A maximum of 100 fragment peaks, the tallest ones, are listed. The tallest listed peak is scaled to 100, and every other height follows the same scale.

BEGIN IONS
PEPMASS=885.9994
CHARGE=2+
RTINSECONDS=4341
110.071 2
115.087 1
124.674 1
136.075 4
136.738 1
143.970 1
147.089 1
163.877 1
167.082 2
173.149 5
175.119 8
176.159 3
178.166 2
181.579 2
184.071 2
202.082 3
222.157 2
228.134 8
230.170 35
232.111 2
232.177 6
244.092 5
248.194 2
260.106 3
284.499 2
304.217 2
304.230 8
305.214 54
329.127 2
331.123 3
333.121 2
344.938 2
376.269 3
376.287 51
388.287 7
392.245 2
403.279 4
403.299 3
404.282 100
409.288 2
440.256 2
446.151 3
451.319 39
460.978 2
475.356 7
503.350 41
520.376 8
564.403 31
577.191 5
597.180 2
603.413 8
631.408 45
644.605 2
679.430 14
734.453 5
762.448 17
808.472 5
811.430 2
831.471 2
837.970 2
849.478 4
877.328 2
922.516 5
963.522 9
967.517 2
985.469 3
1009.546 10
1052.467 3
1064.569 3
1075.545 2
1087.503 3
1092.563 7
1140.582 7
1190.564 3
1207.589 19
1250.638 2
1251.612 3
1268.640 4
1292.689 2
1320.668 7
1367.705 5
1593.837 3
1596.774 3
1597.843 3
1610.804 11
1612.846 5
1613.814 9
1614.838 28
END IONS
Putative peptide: (tmtpro)-VVQMSNEDIK(tmtpro) 99%
Modifications: a TMTpro tag on the N-terminus and a TMTpro tag on K10 | Theoretical neutral mass: 1769.9843 Da | Error: -0.0 ppm | Share of listed intensity explained: 72% | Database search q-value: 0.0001 | From protein: Ephrin type-A receptor 2 (Epha2, Q03145) | Protein's organism: Mus musculus
Peak identities:
451.319  y1
564.403  y2
679.430  y3
808.472  y4
922.516  y5
1009.546  y6
1140.582  y7
1268.640  y8
1367.705  y9
404.282  b1
503.350  b2
631.408  b3
762.448  b4
849.478  b5
963.522  b6
1092.563  b7
1207.589  b8
1320.668  b9
1250.638  y8-H2O
1251.612  y8-NH3
831.471  b5-H2O
1075.545  b7-NH3
1190.564  b8-NH3
376.287  a1
475.356  a2
603.413  a3
734.453  a4
1064.569  a7
184.071  internal SN-H2O
202.082  internal SN
228.134  internal VQ
232.111  internal QM-CO
244.092  internal NE
260.106  internal QM
331.123  internal SNE
333.121  internal MSN
446.151  internal SNED
305.214  cleaved tag

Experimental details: Organism: Mus musculus. Proteins were proteolysed with trypsin. Data acquired on Orbitrap Fusion Lumos.